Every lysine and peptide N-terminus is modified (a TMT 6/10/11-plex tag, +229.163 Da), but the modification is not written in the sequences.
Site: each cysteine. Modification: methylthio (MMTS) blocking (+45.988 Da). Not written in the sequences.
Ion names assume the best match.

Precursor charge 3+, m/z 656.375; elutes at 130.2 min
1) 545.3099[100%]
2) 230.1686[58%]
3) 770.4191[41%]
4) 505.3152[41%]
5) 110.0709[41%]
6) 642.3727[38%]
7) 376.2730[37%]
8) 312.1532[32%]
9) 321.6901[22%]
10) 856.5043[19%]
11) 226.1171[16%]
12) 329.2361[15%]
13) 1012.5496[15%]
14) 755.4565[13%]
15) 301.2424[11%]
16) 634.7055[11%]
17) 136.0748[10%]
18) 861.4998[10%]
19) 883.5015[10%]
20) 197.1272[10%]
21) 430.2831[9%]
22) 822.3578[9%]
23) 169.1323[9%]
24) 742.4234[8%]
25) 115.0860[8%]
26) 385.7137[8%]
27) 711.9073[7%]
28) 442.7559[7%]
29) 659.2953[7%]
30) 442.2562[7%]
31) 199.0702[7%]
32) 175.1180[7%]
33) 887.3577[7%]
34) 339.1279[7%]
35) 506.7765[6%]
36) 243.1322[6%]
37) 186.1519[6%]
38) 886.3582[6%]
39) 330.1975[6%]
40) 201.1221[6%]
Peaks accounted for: imm. H 110.0709; int. VT 201.1221; int. PQ 226.1171; tag ion 230.1686; int. LE 243.1322; a1 301.2424; y3(2+) 321.6901; b1 329.2361; y1 376.2730; b2 430.2831; y2 505.3152; b3 545.3099; y10(2+) 711.9073; a5 742.4234; y4 755.4565; b5 770.4191; y5 856.5043; b6 883.5015; b7 1012.5496
Possible sequences:
#1 VTDPQLEVTLHEK (0.99)
Modified residues: only the fixed ones | Chemical formula: C82[13C]8H149N19[15N]2O27 | Calculated monoisotopic mass: 1966.1141 Da | Intensity explained: 69% | Bond coverage: 11 of 12 | Order taken from the database: P4-Q5

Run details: The study covers Mus musculus and Rattus norvegicus. Digestion of the proteins employed trypsin. Recorded on Q Exactive HF.